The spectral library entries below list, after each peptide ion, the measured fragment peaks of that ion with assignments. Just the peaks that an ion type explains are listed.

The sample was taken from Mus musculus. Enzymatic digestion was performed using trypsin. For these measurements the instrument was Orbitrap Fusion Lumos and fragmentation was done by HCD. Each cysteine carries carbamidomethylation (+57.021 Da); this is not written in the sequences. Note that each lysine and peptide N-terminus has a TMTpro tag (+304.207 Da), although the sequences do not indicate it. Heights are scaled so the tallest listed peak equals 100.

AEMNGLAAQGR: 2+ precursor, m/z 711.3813
[101.071,13%] (imm(Q))
[158.092,33%] (y1-17)
[175.119,83%] (y1)
[305.214,48%] (tag ion)
[348.257,27%] (a1)
[360.200,21%] (y3)
[376.251,32%] (b1)
[431.237,29%] (y4)
[505.294,55%] (b2)
[636.340,16%] (b3)
[672.379,40%] (y7)
[807.401,100%] (b5)
[917.461,97%] (y9)
[920.483,43%] (b6)
[991.517,43%] (b7)
[1046.497,36%] (y10)
[1062.565,24%] (b8)
Confidence: 99%

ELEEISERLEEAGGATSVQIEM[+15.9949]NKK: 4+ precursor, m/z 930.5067
[305.214,17%] (tag ion)
[434.257,13%] (b1)
[451.320,25%] (y1)
[499.337,4%] (y3^2)
[540.856,8%] (y4-64^2)
[547.343,6%] (b2)
[572.853,5%] (y4^2)
[645.849,5%] (b8^2)
[676.385,8%] (b3)
[766.913,9%] (b10^2)
[805.428,15%] (b4)
[831.432,13%] (b11^2)
[866.952,7%] (b12^2)
[895.458,4%] (b13^2)
[914.507,92%] (precursor-64^4)
[914.757,100%] (precursor-64^4 iso1)
[918.511,10%] (b5)
[923.970,10%] (b14^2)
[926.250,9%] (precursor-17^4)
[926.500,7%] (precursor-17^4 iso1)
[959.492,16%] (b15^2)
[997.671,5%] (y3)
[1010.016,7%] (b16^2)
[1044.523,15%] (b17-18^2)
[1053.526,14%] (b17^2)
[1080.706,6%] (y4-64)
[1094.058,9%] (b18-18^2)
[1103.065,12%] (b18^2)
[1167.100,24%] (b19^2)
[1209.751,6%] (y5-64)
[1223.638,5%] (b20^2)
[1288.157,8%] (b21^2)
Confidence: 99%

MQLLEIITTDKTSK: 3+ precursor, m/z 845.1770
[243.134,11%] (int. LE)
[305.215,44%] (tag ion)
[408.261,17%] (a1)
[436.256,54%] (b1)
[451.320,53%] (y1)
[536.357,30%] (y4^2)
[538.353,28%] (y2)
[564.314,62%] (b2)
[639.398,25%] (y3)
[644.393,8%] (y6^2)
[649.400,8%] (a3)
[677.399,76%] (b3)
[694.916,16%] (y7^2)
[751.459,10%] (y8^2)
[790.485,41%] (b4)
[808.003,20%] (y9^2)
[839.168,13%] (precursor-18^3)
[872.523,8%] (y10^2)
[919.526,100%] (b5)
[929.061,8%] (y11^2)
[948.062,15%] (b11^2)
[985.609,14%] (y12^2)
[1032.608,61%] (b6)
[1071.699,15%] (y4)
[1145.700,27%] (b7)
[1186.727,13%] (y5)
[1246.740,13%] (b8)
[1287.774,15%] (y6)
[1347.792,8%] (b9)
[1388.836,24%] (y7)
[1462.814,14%] (b10)
[1501.905,17%] (y8)
[1744.052,8%] (y10)
Confidence: 99%